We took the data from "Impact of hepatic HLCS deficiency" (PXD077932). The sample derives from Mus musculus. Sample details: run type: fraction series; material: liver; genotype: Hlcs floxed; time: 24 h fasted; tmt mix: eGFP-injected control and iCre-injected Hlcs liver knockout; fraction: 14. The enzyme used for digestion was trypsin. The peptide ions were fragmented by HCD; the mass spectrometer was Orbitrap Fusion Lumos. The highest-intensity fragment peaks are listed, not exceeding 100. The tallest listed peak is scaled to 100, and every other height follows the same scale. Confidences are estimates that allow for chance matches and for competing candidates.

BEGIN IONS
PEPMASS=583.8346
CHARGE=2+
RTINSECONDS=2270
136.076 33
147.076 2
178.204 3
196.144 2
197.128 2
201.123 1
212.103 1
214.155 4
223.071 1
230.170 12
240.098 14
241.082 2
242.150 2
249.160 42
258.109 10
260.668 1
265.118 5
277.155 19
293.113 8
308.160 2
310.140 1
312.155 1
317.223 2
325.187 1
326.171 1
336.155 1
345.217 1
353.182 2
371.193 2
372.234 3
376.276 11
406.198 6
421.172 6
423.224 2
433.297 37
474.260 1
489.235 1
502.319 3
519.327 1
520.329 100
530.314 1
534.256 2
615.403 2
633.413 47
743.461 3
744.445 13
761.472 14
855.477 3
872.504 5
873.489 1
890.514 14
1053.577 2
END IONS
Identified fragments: 376.276 (y1), 433.297 (y2), 520.329 (y3), 633.413 (y4), 761.472 (y5), 890.514 (y6), 1053.577 (y7), 277.155 (b2), 406.198 (b3), 534.256 (b4), 502.319 (y3-H2O), 615.403 (y4-H2O), 743.461 (y5-H2O), 744.445 (y5-NH3), 372.234 (y5-H2O^2+), 872.504 (y6-H2O), 873.489 (y6-NH3), 249.160 (a2), 201.123 (int. LS), 214.155 (int. QL-CO), 240.098 (int. EQ-H2O), 242.150 (int. QL), 258.109 (int. EQ), 265.118 (int. YE-CO), 293.113 (int. YE), 353.182 (int. EQL-H2O), 371.193 (int. EQL), 421.172 (int. YEQ), 136.076 (Y immonium), 230.170 (intact tag)
Suggested sequence: LYEQLSGK[TMT6plex]
Confidence in the match: 99%
Could also be: none close
Mods: a TMT 6/10/11-plex tag on K8
Chemical formula: C50[13C]4H88N11[15N]O16
Mass error: +0.1 ppm
Explained intensity: 92%
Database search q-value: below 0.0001
Source protein: Phosphatidylethanolamine-binding protein 1 (Pebp1, P70296)
Organism: Mus musculus
Measured neutral mass: 1165.655 Da
Order not shown by the fragments: none